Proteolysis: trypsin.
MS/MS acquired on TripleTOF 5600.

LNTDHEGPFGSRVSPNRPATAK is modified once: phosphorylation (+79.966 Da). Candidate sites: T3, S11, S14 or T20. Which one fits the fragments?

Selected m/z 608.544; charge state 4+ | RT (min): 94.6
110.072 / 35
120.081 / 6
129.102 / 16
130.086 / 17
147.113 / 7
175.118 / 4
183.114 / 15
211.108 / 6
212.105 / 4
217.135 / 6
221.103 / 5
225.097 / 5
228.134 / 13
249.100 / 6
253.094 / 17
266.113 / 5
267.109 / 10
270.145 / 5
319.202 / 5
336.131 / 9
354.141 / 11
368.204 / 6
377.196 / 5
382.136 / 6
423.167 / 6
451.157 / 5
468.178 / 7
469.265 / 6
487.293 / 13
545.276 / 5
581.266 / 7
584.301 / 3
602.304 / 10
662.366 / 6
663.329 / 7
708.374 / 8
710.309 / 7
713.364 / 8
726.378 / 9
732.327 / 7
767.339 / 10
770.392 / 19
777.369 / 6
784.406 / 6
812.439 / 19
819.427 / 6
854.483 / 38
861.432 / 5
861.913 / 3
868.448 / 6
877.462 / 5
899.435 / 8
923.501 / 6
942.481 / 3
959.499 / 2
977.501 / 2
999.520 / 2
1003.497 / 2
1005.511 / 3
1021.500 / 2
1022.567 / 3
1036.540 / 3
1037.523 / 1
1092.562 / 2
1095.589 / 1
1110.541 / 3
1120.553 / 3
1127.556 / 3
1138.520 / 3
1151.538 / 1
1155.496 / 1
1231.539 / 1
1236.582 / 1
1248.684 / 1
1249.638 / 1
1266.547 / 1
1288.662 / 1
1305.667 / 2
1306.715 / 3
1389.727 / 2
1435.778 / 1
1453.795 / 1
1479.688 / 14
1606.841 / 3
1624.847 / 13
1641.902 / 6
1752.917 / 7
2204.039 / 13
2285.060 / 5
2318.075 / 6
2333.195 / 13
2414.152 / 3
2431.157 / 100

S14, not S11, is consistent with y9 at 1021.500, y10 at 1120.553 and b11 at 1155.496. y3 at 319.202, y5 at 487.293 and y8 at 854.483 can be matched with the modification on S14, but not with it on T20. The signal assigned to b5 at 581.266, y18+++ at 663.329 and b7 at 767.339 is compatible with S14 and not with T3. Localized to S14: LNTDHEGPFGSRVS(ph)PNRPATAK.

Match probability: 99%
Fragment assignments:
p: 2431.157
y8: 854.483
imm. H: 110.072
y16-H3PO4++: 812.439
y1-NH3: 130.086
y1-H2O: 129.102
b14-H3PO4: 1479.688
y5: 487.293
b2: 228.134
y20: 2204.039
internal TDH: 354.141
b7: 767.339
internal TDH-H2O: 336.131
y17-H3PO4: 1752.917
y18+++: 663.329
y1: 147.113
b5: 581.266
b6: 710.309
internal PNR: 368.204
y9-H3PO4: 923.501
imm. F: 120.081
internal DHE: 382.136
y14++: 784.406
y21: 2318.075
b2-NH3: 211.108
b21: 2285.060
internal PAT: 270.145
y3: 319.202
y16++: 861.432
y21-H3PO4++: 1110.541
y10-H3PO4: 1022.567
y10: 1120.553
y9: 1021.500
b11: 1155.496